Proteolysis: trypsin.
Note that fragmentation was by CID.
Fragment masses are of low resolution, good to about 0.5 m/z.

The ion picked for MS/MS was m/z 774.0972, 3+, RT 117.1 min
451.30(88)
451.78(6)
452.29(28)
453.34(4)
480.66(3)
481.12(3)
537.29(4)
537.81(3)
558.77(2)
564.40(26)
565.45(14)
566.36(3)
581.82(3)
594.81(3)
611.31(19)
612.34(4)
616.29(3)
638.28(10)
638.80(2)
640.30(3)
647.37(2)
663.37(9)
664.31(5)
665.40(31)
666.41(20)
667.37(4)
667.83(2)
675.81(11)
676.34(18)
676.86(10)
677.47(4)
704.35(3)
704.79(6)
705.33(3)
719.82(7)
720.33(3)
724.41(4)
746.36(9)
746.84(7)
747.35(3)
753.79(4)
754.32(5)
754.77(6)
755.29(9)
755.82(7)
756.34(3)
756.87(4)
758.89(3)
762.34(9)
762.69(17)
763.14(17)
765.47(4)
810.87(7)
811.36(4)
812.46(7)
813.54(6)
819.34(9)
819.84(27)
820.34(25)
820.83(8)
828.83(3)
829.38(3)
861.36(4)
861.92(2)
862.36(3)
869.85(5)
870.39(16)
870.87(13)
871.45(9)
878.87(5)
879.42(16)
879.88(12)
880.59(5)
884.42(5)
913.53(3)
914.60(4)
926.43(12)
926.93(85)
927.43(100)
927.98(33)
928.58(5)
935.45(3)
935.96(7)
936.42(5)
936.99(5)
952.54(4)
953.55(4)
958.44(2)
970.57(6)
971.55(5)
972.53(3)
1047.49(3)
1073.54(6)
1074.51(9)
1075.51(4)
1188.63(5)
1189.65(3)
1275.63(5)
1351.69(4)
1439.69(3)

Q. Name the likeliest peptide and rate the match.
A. [+304.2071]-WTAPEAINYGTFTIK[+304.2071]
Probability: 99%

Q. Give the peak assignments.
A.
- y1+, 451.30
- y2+, 564.40
- b3+, 663.37
- b3+ M+1, 664.31
- y3+, 665.40
- b9++, 676.34
- b11++, 755.29
- y4+, 812.46
- b12-H2O++, 819.34
- b13++, 879.42
- y5+, 913.53
- b14-H2O++, 926.93
- y6+, 970.57
- b7+, 1073.54

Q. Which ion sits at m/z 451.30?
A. m/z 451.30: y1+, the last residue (K), charge 1+.

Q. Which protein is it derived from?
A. Tyrosine-protein kinase Lck (LCK, P06239), residues 406 to 420.

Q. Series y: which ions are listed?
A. y1, y2, y3, y4, y5 and y6.